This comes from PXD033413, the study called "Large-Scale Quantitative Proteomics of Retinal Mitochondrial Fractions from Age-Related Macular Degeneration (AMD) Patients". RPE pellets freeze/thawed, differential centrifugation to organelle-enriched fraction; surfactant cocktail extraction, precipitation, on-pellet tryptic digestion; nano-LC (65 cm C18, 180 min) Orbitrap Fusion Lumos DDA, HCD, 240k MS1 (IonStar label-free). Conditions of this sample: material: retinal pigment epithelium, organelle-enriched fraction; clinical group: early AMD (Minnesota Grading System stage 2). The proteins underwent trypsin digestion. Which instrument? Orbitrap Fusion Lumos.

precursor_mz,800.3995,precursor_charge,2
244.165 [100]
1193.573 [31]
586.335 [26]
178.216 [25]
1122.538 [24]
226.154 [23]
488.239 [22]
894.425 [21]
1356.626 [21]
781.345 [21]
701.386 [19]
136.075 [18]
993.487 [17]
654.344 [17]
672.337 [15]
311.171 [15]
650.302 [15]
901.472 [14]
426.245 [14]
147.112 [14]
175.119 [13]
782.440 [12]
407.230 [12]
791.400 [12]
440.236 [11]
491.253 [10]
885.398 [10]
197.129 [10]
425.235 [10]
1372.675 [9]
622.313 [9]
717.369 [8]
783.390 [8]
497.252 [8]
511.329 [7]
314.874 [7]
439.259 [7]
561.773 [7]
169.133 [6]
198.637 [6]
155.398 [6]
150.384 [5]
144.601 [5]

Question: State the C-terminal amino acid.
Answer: Lysine [K].

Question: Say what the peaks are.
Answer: {"244.165": "y2", "1193.573": "b13", "1122.538": "b12", "226.154": "y2-H2O", "488.239": "b11-H2O^2+", "894.425": "b10", "1356.626": "b14", "781.345": "b9", "136.075": "imm(Y)", "993.487": "b11", "672.337": "y12^2+", "650.302": "b8", "147.112": "y1", "407.230": "y3", "791.400": "precursor-H2O^2+", "497.252": "b11^2+", "561.773": "b12^2+"}

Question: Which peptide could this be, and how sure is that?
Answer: AAGGQGHAMIVEAYPK (confidence 0.99)

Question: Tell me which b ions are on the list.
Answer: b8, b9, b10, b11, b12, b13 and b14.

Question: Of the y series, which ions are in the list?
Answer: y1, y2, y3 and y12.

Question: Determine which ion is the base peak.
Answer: The peak at m/z 244.165 comes from y2, that is, the last 2 residues (PK), charge 1+.

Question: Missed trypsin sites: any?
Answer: None present.